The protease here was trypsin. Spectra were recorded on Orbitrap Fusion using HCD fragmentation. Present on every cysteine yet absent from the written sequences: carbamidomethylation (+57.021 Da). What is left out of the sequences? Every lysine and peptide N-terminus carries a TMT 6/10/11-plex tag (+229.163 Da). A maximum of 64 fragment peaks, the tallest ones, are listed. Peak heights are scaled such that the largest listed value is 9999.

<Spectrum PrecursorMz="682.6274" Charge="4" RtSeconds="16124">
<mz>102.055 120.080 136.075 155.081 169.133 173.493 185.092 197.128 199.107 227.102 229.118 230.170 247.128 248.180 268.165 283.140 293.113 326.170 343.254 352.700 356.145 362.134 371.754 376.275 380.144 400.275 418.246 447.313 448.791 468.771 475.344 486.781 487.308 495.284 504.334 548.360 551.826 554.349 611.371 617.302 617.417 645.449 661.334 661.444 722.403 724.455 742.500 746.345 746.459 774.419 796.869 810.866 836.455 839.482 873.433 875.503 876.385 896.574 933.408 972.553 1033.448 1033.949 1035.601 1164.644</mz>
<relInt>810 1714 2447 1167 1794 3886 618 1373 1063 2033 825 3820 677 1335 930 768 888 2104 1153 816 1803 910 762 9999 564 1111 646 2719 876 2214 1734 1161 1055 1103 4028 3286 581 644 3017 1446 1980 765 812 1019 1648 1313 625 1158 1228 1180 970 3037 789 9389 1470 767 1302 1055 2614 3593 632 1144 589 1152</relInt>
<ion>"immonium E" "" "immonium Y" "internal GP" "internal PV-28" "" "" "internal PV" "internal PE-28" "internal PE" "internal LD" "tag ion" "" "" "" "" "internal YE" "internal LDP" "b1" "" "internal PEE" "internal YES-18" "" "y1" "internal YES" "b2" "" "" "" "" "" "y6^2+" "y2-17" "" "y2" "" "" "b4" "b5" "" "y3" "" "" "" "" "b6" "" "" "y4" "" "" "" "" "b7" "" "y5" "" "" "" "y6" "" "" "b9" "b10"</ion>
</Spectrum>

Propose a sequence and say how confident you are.
LGPGGLDPVEVYESLPEELQK
ID confidence: firm, 99%
Lower-ranked matches: n/a

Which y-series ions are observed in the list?
y1, y2, y3, y4, y5 and y6.

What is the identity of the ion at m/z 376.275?
m/z 376.275 is y1: the last residue (K), charge 1+.

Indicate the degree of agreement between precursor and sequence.
The calculated m/z is 682.6269, so the error is +0.8 ppm.